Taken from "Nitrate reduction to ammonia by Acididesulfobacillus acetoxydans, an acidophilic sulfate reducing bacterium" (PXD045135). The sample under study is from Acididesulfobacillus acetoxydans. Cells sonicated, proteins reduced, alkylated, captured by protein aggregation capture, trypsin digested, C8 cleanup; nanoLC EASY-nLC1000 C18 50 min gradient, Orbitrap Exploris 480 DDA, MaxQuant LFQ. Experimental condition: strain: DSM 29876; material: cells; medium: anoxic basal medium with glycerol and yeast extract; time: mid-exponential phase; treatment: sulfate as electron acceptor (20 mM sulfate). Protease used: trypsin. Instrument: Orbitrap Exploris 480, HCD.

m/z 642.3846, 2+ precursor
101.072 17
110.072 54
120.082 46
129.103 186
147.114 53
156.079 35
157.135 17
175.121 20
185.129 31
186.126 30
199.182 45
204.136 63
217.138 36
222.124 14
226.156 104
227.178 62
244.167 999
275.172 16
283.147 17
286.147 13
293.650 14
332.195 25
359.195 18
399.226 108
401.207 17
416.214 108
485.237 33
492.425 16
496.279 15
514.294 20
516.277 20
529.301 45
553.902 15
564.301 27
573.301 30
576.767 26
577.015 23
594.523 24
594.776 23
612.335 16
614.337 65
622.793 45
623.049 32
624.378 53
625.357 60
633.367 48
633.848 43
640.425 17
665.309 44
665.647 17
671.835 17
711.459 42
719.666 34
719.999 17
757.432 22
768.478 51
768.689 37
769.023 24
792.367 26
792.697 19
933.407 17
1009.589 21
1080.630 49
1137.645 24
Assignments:
  147.114 y1
  204.136 y2
  275.172 y3
  332.195 y4
  516.277 y6
  573.301 y7
  757.432 y9
  640.425 b6
  711.459 b7
  768.478 b8
  1009.589 b11
  1080.630 b12
  1137.645 b13
  129.103 y1-18
  186.126 y2-18
  633.367 p-18(2+)
Candidates:
- GRITVLAGPSGAGK | 90%
Chemical formula: C55H98N18O17
Mass error: +14.7 ppm
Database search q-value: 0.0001
Residues whose order the peaks leave open: G1-V5, P9-S10